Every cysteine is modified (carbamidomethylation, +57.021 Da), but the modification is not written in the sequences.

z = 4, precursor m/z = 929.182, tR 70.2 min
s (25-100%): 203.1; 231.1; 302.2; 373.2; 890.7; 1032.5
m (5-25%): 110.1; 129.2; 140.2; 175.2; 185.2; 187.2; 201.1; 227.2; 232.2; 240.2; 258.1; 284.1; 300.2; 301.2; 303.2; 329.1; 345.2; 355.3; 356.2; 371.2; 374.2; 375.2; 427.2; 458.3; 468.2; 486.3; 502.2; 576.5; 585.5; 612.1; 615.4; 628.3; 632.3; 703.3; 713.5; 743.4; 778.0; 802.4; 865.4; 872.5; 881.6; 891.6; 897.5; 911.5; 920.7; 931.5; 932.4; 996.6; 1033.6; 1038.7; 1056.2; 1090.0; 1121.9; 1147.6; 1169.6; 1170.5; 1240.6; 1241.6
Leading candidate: TEAAIDAADEKIEN(deam)GEEM(ox)PEEAIAHTEVAQESIR (confidence 55%)
Measured neutral mass: 3712.699 Da
Fragment annotation: b2 231.1, b3 302.2, a2 203.1, b4 373.2, y16++ 890.7, y9 1032.5, y8 931.5, y10++ 585.5, y10 1169.6, b8 743.4, b4-H2O 355.3, b5 486.3, y10 isotope 1170.5, y11 1240.6, b3-H2O 284.1, y6 703.3, b4 isotope 374.2, y7 802.4, y8 isotope 932.4, y9 isotope 1033.6, y1 175.2, y5 632.3, imm. H 110.1, y3 375.2, b5-H2O 468.2, a4 345.2

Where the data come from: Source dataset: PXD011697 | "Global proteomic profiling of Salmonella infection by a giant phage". Sample: Salmonella phage SPN3US. Sample conditions: material: cells; medium: M9CA medium with glucose. Peptides were produced with trypsin as the protease. Analysis was carried out on Orbitrap Fusion Lumos. Low-resolution MS/MS; allow 0.5 m/z on fragment masses.